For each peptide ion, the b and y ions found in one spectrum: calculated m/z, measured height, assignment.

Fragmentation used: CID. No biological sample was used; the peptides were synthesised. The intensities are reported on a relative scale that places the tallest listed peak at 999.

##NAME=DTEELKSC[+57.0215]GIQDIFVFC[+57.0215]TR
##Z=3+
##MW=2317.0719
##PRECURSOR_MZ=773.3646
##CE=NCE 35
m/z;I(rel);assignment
276.167;28;y(2)
292.136;2;y(4)^2
346.124;16;b(3)
402.193;7;b(7)^2
415.205;15;y(6)^2
436.197;167;y(3)
475.167;43;b(4)
482.208;17;b(8)^2
529.260;22;y(8)^2
567.261;57;b(10)^2
583.266;432;y(4)
588.251;104;b(5)
593.290;69;y(9)^2
631.290;95;b(11)^2
678.342;33;y(11)^2
682.334;335;y(5)
688.804;286;b(12)^2
716.346;152;b(6)
745.346;999;b(13)^2
758.358;56;y(12)^2
803.378;21;b(7)
818.880;266;b(14)^2
829.403;651;y(6)
865.921;50;y(14)^2
868.414;343;b(15)^2
922.463;49;y(15)^2
941.948;85;b(16)^2
942.487;213;y(7)
963.409;75;b(8)
986.985;34;y(16)^2
1020.430;52;b(9)
1021.964;69;b(17)^2
1051.506;26;y(17)^2
1057.514;96;y(8)
1072.487;88;b(18)^2
1133.514;92;b(10)
1185.572;31;y(9)
1261.573;14;b(11)
1298.656;4;y(10)
1376.600;23;b(12)
1489.684;10;b(13)
1735.821;3;b(15)

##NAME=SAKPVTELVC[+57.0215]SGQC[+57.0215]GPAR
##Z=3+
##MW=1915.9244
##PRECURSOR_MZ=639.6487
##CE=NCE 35
m/z;I(rel);assignment
192.616;2;b(4)^2
242.150;4;b(5)^2
246.156;22;y(2)
280.634;54;y(5)^2
287.171;96;b(3)
343.209;399;y(3)
344.663;163;y(6)^2
357.195;31;b(7)^2
373.174;67;y(7)^2
384.224;9;b(4)
400.230;896;y(4)
413.737;319;b(8)^2
416.690;226;y(8)^2
463.271;490;b(9)^2
483.293;74;b(5)
496.705;999;y(9)^2
543.287;399;b(10)^2
546.240;329;y(10)^2
560.261;778;y(5)
584.340;41;b(6)
586.803;222;b(11)^2
602.782;61;y(11)^2
615.313;217;b(12)^2
667.303;23;y(12)^2
679.343;641;b(13)^2
688.320;348;y(6)
713.383;391;b(7)
717.827;29;y(13)^2
745.341;668;y(7)
767.361;89;y(14)^2
787.869;637;b(15)^2
815.887;138;y(15)^2
826.467;645;b(8)
832.373;635;y(8)
836.395;96;b(16)^2
871.914;709;b(17)^2
879.935;49;y(16)^2
915.453;14;y(17)^2
925.535;525;b(9)
992.404;846;y(9)
1085.566;117;b(10)
1091.472;73;y(10)
1172.598;46;b(11)
1204.556;5;y(11)
1229.620;70;b(12)
1333.599;1;y(12)
1357.678;21;b(13)
1517.709;3;b(14)

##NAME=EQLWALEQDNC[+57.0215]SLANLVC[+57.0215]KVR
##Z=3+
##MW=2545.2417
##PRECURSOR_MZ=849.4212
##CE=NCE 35
m/z;I(rel);assignment
258.108;20;b(2)
274.187;4;y(2)
331.194;29;y(5)^2
371.193;41;b(3)
402.282;6;y(3)
480.276;28;y(8)^2
557.272;42;b(4)
562.313;31;y(4)
580.334;16;y(10)^2
628.309;53;b(5)
660.350;42;y(11)^2
661.381;70;y(5)
717.371;90;y(12)^2
741.393;67;b(6)
774.465;182;y(6)
774.885;182;y(13)^2
838.914;268;y(14)^2
903.435;692;y(15)^2
959.977;777;y(16)^2
995.496;999;y(17)^2
998.494;49;b(8)
1113.521;44;b(9)
1137.038;10;b(19)^2
1159.662;12;y(10)
1186.572;10;b(20)^2
1209.107;9;y(20)^2
1227.564;7;b(10)
1319.692;12;y(11)

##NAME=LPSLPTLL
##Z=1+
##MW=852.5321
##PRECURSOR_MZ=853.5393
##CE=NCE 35
m/z;I(rel);assignment
245.186;21;y(2)
298.176;58;b(3)
346.234;14;y(3)
411.260;129;b(4)
443.286;999;y(4)
508.313;17;b(5)
556.370;140;y(5)
609.361;206;b(6)
643.403;15;y(6)
722.445;615;b(7)
740.455;174;y(7)